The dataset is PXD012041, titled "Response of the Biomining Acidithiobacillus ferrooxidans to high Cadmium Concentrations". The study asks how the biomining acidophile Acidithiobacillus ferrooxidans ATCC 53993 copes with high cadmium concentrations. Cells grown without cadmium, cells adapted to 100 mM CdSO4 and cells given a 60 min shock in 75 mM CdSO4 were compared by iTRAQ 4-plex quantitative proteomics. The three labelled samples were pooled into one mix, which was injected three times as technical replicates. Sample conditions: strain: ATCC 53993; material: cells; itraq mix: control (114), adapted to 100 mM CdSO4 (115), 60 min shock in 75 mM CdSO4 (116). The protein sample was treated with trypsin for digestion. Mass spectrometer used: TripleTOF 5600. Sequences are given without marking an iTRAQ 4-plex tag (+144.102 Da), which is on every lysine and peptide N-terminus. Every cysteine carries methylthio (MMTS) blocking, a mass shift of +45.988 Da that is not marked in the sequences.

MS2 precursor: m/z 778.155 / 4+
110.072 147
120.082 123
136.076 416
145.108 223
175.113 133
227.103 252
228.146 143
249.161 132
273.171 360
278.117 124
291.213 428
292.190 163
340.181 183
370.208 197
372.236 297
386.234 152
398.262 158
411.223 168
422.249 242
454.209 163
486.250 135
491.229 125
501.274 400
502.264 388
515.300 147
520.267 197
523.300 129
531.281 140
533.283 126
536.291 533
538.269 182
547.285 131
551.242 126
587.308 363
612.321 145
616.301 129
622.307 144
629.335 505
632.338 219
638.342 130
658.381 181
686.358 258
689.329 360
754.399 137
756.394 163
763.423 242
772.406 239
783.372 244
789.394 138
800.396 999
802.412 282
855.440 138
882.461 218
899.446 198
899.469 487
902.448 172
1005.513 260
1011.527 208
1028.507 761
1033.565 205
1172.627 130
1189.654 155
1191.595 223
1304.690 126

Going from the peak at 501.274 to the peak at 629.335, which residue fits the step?
The gap is 128.061, which matches glutamine (Q), residue mass 128.059.

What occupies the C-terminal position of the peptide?
K, lysine.

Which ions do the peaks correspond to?
291.213 -> y1 | 422.249 -> y2 | 536.291 -> y3 | 763.423 -> y5 | 1005.513 -> y7 | 1189.654 -> y9 | 273.171 -> b1 | 372.236 -> b2 | 501.274 -> b3 | 629.335 -> b4 | 686.358 -> b5 | 800.396 -> b6 | 899.469 -> b7 | 1028.507 -> b8 | 1191.595 -> b9 | 1172.627 -> y9-NH3 | 756.394 -> y12-NH3++ | 612.321 -> b4-NH3 | 783.372 -> b6-NH3 | 882.461 -> b7-NH3 | 772.406 -> a6 | 227.103 -> internal-PE | 411.223 -> internal-PELA | 136.076 -> Imm-Y | 145.108 -> whole tag

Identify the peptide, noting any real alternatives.
1) QVEQGNVEYLYNPELAINQNINMK, very high

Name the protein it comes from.
Heterodisulfide reductase subunit B (DN052_09280, A0A2W1K1P5), residues 423 to 446.

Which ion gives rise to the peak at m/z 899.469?
Assignment for m/z 899.469: b7, i.e. the first 7 residues (QVEQGNV), charge 1+.